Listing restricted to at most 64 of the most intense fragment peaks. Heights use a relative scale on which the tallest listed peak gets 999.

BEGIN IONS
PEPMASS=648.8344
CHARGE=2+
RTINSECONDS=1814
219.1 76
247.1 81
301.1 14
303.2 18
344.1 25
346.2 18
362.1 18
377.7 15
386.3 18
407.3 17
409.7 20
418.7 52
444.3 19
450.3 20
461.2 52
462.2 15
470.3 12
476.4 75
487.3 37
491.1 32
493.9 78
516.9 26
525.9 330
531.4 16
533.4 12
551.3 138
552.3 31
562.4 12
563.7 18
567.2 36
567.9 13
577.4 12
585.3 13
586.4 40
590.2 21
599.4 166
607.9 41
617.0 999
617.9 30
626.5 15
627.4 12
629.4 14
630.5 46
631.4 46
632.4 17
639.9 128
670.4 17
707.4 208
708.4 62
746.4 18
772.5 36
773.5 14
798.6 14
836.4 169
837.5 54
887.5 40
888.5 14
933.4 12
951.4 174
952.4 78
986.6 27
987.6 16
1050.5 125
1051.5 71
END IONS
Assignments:
450.3 y3
551.3 y4
707.4 y6
836.4 y7
418.7 y7^2
951.4 y8
476.4 y8^2
1050.5 y9
525.9 y9^2
599.4 y10^2
247.1 b2
461.2 b4
590.2 b5
219.1 a2
639.9 precursor-H2O^2
462.2 b4 iso1
552.3 y4 iso1
708.4 y6 iso1
837.5 y7 iso1
952.4 y8 iso1
1051.5 y9 iso1
Potential peptides: {"VFVDEGVTM[Oxidation]KR": 0.99}
Modified residues: oxidation on M9 | Molecular formula: C56H93N15O18S | Monoisotopic mass: 1295.6544 Da | Intensity explained: 52% | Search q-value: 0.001 | Precursor neutral mass: 1295.654 Da | Order not fixed by the main ion series: G6-V7, M9-R11

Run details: Digestion protease: trypsin. Fragmentation was carried out by CID, with LTQ Orbitrap Velos as the instrument. Expect fragment mass errors of up to 0.5 m/z.